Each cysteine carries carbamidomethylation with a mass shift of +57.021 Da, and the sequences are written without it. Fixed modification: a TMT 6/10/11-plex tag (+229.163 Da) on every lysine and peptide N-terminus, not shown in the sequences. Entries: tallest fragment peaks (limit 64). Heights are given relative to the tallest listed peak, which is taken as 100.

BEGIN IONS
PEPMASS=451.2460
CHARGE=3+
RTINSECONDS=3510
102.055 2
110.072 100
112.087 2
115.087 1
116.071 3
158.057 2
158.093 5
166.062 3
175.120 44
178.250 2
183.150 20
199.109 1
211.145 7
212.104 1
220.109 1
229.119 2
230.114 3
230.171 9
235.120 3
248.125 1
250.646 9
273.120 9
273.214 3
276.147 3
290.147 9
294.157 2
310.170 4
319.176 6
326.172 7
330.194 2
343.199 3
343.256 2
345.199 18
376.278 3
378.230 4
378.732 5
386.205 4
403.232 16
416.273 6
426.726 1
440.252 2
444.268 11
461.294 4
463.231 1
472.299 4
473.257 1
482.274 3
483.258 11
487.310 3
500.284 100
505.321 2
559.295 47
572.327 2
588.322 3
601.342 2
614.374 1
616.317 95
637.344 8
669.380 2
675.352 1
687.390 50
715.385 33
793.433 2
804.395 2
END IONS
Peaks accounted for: {"y1 +R": 175.120, "y2 +N[+0.9840]": 290.147, "y3 +I": 403.232, "y4 +P": 500.284, "y4(2+)": 250.646, "y5 +H": 637.344, "y5(2+)": 319.176, "y7 +GV": 793.433, "b1 +D": 345.199, "b2 +V": 444.268, "b3 +D": 559.295, "b4 +G": 616.317, "b5 +V": 715.385, "b6(2+) +H": 426.726, "y1-NH3": 158.093, "y2-NH3": 273.120, "y3-NH3": 386.205, "y4-H2O": 482.274, "y4-NH3": 483.258, "a2": 416.273, "a4": 588.322, "a5": 687.390, "internal-PI-CO": 183.150, "internal-PI": 211.145, "internal-IN[+0.9840]": 229.119, "internal-HP": 235.120, "internal-GVH": 294.157, "internal-PIN[+0.9840]": 326.172, "internal-HPIN[+0.9840]": 463.231, "imm(H)": 110.072, "imm(R-NH3)": 112.087, "intact tag": 230.171}
Interpretation: DVDGVHPIN[+0.9840]R
Conf.: high, 99%
Error: +5.0 ppm
Explained intensity: 89%
Backbone bonds with an ion: 9 of 9
Protein match: Bifunctional protein FolD 2 (folD2, Q24UZ7)
Residues: 117-126
Species: Desulfitobacterium hafniense

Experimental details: Sampled organism(s): Desulfitobacterium hafniense DCB-2. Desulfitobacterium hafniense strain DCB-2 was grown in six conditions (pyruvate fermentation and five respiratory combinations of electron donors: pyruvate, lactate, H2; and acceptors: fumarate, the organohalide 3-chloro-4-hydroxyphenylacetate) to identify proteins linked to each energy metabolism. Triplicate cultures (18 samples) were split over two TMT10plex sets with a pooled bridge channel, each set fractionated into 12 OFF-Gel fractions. The sample: strain: DCB-2; material: cells; extract: OFF-Gel peptide fraction; fraction: 01. Protease for the digest: trypsin. Recorded with HCD fragmentation (instrument: Orbitrap Fusion Lumos).